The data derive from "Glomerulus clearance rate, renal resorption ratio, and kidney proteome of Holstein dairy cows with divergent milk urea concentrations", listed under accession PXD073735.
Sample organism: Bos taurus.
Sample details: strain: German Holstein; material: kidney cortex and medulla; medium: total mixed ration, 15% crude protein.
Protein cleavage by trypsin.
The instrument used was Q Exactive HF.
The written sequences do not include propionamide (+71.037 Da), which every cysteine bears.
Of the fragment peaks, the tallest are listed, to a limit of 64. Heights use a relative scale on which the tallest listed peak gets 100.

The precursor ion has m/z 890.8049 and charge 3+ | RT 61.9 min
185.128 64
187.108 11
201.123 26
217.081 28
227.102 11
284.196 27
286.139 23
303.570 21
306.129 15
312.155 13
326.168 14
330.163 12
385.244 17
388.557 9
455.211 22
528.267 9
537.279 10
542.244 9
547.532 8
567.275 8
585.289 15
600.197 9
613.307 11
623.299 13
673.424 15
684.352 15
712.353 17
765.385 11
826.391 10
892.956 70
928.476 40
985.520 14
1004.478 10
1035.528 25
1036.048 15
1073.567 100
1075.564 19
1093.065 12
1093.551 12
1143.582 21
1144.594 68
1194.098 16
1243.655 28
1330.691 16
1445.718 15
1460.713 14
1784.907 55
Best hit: AIVTTDTLAPEVESVAPECPSLKTK (99%)
Calculated mass: 2669.3833 Da | Bond coverage: 12 of 24 | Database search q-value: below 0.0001 | Protein's organism: Bos taurus | Precursor neutral mass: 2669.393 Da
Annotation:
185.128 64 b2
187.108 11 internal SV
201.123 26 internal VT
217.081 28 internal TD
227.102 11 internal PE
284.196 27 b3
286.139 23 unassigned
303.570 21 unassigned
306.129 15 unassigned
312.155 13 internal DTL-H2O
326.168 14 internal PEV
330.163 12 internal DTL
385.244 17 b4
388.557 9 unassigned
455.211 22 internal PEVE
528.267 9 unassigned
537.279 10 y9++
542.244 9 internal PEVES
547.532 8 unassigned
567.275 8 unassigned
585.289 15 unassigned
600.197 9 unassigned
613.307 11 unassigned
623.299 13 unassigned
673.424 15 y6
684.352 15 b7-H2O
712.353 17 unassigned
765.385 11 unassigned
826.391 10 unassigned
892.956 70 y16++
928.476 40 y17++
985.520 14 unassigned
1004.478 10 unassigned
1035.528 25 y19++
1036.048 15 unassigned
1073.567 100 y9
1075.564 19 unassigned
1093.065 12 y20++
1093.551 12 unassigned
1143.582 21 y21++
1144.594 68 y10
1194.098 16 y22++
1243.655 28 y11
1330.691 16 y12
1445.718 15 unassigned
1460.713 14 unassigned
1784.907 55 y16